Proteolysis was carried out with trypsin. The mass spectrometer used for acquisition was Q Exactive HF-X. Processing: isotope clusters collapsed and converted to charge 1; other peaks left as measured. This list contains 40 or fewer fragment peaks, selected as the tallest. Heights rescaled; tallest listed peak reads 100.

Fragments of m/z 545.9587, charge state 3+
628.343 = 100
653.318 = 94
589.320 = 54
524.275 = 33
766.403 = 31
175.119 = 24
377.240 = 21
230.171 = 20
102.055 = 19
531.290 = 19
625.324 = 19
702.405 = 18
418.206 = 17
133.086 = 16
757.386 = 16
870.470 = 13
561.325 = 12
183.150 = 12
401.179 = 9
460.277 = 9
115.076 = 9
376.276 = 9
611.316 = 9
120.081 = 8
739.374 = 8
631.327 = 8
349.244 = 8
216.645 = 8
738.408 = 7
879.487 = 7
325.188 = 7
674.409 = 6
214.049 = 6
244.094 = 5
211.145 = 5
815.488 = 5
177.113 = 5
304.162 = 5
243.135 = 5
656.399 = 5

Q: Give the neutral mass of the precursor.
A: In daltons, 1634.854, from (m/z − 1.00728) × 3.

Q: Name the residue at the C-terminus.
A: R (arginine).

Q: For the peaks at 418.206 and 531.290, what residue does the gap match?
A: The residue matching the gap of 113.084 is leucine or isoleucine (L/I), residue mass 113.084.

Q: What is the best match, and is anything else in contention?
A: [+229.1629]-FM[+15.9949]ELLEPLNER (confidence 99%)

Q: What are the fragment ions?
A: 175.119 y1, 304.162 y2, 418.206 y3, 531.290 y4, 628.343 y5, 757.386 y6, 870.470 y7, 377.240 b1, 524.275 b2, 653.318 b3, 766.403 b4, 879.487 b5, 401.179 y3-NH3, 611.316 y5-NH3, 739.374 y6-H2O, 460.277 b2-CH4SO, 589.320 b3-CH4SO, 702.405 b4-CH4SO, 815.488 b5-CH4SO, 349.244 a1, 625.324 a3, 738.408 a4, 183.150 internal PL-CO, 211.145 internal PL, 243.135 internal EL, 244.094 internal NE, 325.188 internal PLN, 102.055 immonium E, 120.081 immonium F, 230.171 tag ion

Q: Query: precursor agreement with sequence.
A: Error in ppm: +0.1 (calculated m/z 545.9586).

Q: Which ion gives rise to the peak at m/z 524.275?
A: The peak at m/z 524.275 belongs to b2, i.e. the first 2 residues (FM), charge 1+.

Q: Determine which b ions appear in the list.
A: b1, b2, b3, b4 and b5.

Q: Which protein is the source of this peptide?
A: Spectrin beta chain, non-erythrocytic 1 (SPTBN1, Q01082), residues 1467 to 1477.